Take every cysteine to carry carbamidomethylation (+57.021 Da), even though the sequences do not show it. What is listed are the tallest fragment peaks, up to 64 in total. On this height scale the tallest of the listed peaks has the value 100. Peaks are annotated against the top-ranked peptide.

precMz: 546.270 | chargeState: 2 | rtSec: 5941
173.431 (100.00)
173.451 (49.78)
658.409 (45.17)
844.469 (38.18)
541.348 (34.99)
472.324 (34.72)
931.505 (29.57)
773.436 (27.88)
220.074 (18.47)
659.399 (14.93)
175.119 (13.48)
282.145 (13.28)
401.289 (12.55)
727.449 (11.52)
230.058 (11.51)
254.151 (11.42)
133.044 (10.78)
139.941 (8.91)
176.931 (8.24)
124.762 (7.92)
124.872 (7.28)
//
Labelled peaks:
m/z 175.119: y1 +R
m/z 401.289: y3 +LL
m/z 472.324: y4 +A
m/z 658.409: y5 +W
m/z 773.436: y6 +D
m/z 844.469: y7 +A
m/z 931.505: y8 +S
m/z 230.058: b2-H2O
m/z 133.044: a1
m/z 220.074: a2
Peptide call: CSADWALLR
Probability: 0.99
Modifications: only the fixed ones | Elemental formula: C47H74N14O14S | Monoisotopic mass: 1090.5230 Da | Explained intensity: 47% | Bond coverage: 7 of 8 | From protein: Protein maelstrom homolog (Mael, Q8BVN9) | Location: 39-47 | Precursor neutral mass: 1090.525 Da | Residues whose order the peaks leave open: none

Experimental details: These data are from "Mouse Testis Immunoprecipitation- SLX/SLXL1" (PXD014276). The origin of the sample is Mus musculus. Immunoprecipitation of SLX/SLXL1 from mouse testis lysate followed by mass spectrometry. Testes from wild type, Slx knockout, Slxl1 knockout and double knockout males were compared to identify interacting proteins. Experimental condition: material: testis lysate; treatment: SLX/SLXL1 antibody immunoprecipitation. Proteolysis: trypsin. Fragmented by HCD.